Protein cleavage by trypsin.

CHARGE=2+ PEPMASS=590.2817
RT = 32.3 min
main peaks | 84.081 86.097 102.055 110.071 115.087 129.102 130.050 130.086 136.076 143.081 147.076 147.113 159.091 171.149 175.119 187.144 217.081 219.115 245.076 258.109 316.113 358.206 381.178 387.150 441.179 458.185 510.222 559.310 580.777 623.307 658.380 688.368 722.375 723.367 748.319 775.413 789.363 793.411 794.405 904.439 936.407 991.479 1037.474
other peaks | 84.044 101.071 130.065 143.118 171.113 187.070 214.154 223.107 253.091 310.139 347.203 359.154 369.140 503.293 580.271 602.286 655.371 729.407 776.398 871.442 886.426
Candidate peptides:
1. AADEAVIEM(ox)SK, probability 99%
PTMs: oxidation on M9 | Molecular formula: C48H82N12O20S | Monoisotopic mass: 1178.5489 Da | Error: -0.0 ppm | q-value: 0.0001 | Observed mass: 1178.549 Da
Ions assigned: imm(E-H2O) at 84.044 | imm(K-NH3) at 84.081 | imm(L/I) at 86.097 | imm(E) at 102.055 | a2+ at 115.087 | y1-H2O+ at 129.102 | y1-NH3+ at 130.086 | b2+ at 143.081 | y1+ at 147.113 | b3+ at 258.109 | internal-ADE at 316.113 | a4+ at 359.154 | b4-H2O+ at 369.140 | y3+ at 381.178 | b4+ at 387.150 | b5+ at 458.185 | y4+ at 510.222 | y5-CH4SO+ at 559.310 | y5+ at 623.307 | y6-CH4SO+ at 658.380 | y6+ at 722.375 | y7+ at 793.411 | y8-H2O+ at 904.439 | y9+ at 1037.474